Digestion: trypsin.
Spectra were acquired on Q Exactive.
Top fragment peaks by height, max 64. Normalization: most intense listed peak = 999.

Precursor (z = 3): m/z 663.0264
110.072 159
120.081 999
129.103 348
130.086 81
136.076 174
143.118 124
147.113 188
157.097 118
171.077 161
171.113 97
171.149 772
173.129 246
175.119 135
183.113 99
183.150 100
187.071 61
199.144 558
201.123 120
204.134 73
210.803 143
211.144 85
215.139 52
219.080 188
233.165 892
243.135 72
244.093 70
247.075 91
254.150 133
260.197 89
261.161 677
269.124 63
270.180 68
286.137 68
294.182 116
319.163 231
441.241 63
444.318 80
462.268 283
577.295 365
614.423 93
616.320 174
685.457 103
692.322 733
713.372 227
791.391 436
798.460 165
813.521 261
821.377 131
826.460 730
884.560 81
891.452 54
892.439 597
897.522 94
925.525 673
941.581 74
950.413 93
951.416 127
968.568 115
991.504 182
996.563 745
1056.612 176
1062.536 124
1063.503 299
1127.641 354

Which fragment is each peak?
y1 (175.12), y4 (462.27), y5 (577.30), y6 (692.32), y7 (791.39), y8 (892.44), y9 (991.50), y10 (1062.54), b5 (616.32), b6 (713.37), b7 (826.46), b8 (925.53), b9 (996.56), a7 (798.46), a9 (968.57), int. VAV (270.18), imm. Y (136.08)

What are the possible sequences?
YRPQAPIVAVTVN(deam)DSISR, high